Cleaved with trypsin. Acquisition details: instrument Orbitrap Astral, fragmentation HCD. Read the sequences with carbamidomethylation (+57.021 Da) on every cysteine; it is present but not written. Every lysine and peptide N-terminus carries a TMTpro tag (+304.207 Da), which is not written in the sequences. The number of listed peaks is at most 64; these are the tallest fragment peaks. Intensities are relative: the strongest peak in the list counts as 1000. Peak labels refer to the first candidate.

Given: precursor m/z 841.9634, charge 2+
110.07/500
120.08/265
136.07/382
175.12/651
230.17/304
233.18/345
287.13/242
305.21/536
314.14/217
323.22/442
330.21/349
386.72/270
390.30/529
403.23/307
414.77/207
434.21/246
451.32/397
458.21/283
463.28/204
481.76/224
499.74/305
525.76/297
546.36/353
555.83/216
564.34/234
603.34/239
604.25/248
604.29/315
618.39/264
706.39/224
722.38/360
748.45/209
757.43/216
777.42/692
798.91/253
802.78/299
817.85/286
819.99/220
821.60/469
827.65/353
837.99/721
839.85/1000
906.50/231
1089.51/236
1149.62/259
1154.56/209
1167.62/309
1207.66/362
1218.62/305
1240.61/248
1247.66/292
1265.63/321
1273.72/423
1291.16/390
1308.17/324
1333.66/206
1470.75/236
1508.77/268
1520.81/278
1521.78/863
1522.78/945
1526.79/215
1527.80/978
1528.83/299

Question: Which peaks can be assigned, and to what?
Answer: {"175.12": "y1", "403.23": "y3", "603.34": "y5", "906.50": "y8", "1265.63": "y11", "546.36": "b2", "706.39": "b3", "777.42": "b4", "1167.62": "b8", "287.13": "y2-NH3", "1149.62": "b8-H2O", "390.30": "a1", "120.08": "immonium F", "305.21": "intact tag"}

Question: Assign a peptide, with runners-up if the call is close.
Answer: LQCAVGFSIVER - near certain, 99%

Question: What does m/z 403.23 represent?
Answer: The ion at m/z 403.23 is y3, corresponding to the last 3 residues (VER), charge 1+.

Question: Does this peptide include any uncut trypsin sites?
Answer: None present.

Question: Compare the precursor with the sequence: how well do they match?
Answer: -1.4 ppm, based on a calculated m/z of 841.9646.

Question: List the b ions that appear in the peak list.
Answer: b2, b3, b4 and b8.